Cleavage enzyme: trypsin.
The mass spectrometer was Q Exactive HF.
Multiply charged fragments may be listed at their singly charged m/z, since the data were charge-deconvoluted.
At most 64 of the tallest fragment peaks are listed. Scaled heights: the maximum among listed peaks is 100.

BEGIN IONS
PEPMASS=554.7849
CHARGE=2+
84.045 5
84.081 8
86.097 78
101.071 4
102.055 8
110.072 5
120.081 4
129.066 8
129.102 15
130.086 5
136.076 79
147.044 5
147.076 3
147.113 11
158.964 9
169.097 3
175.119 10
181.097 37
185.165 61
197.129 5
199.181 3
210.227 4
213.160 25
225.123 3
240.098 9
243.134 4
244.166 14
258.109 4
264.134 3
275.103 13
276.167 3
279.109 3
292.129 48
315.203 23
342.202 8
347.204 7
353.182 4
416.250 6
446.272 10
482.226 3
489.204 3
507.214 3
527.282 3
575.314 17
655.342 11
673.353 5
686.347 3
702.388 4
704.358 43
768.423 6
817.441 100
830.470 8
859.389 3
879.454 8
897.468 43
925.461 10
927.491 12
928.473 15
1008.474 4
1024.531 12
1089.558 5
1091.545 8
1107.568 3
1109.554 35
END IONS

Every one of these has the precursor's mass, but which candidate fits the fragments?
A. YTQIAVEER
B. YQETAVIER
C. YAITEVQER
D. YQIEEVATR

Chosen: D (YQIEEVATR). Matched b and y ions by option: 1 for A, 3 for B, 1 for C and 8 for D.

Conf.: very strong
Labelled peaks: Imm-E-H2O at 84.05; Imm-L/I at 86.10; Imm-Q at 101.07; Imm-E at 102.06; Imm-Y at 136.08; y1 at 175.12; internal IE-H2O at 225.12; internal IE at 243.13; a2 at 264.13; b2-NH3 at 275.10; y2 at 276.17; b2 at 292.13; y3 at 347.20; y4 at 446.27; y5 at 575.31; y6-H2O at 686.35; y6 at 704.36; y7 at 817.44; y8-H2O at 927.49; y8-NH3 at 928.47